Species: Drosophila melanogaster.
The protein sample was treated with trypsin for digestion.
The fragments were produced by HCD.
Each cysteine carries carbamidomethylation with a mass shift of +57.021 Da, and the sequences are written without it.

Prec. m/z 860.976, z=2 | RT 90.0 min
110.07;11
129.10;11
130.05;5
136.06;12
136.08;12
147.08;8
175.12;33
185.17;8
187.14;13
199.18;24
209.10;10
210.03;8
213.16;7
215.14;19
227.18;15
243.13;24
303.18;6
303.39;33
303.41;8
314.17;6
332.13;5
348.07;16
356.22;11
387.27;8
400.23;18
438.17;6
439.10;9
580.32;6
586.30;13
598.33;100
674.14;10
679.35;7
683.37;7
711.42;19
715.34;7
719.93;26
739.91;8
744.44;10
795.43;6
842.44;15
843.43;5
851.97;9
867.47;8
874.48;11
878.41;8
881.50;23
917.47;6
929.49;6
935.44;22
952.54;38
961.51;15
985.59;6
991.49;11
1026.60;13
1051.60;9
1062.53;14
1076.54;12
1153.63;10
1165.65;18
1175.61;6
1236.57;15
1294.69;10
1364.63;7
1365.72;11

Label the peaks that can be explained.
175.12 y1 | 387.27 y3 | 744.44 y6 | 881.50 y7 | 952.54 y8 | 1051.60 y9 | 1165.65 y10 | 1294.69 y11 | 1365.72 y12 | 683.37 y12++ | 739.91 y13++ | 243.13 b2 | 356.22 b3 | 215.14 a2 | 851.97 p-H2O++ | 314.17 int IAE | 110.07 immonium H

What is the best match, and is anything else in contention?
1. ELIAENVAHTQQLVR | 99%

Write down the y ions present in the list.
y1, y3, y6, y7, y8, y9, y10, y11, y12 and y13.

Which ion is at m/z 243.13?
m/z 243.13: b2, the first 2 residues (EL), charge 1+.

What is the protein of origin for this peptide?
Coenzyme Q8 (Coq8, Q9VYI6), residues 41 to 55.

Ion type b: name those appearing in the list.
b2 and b3.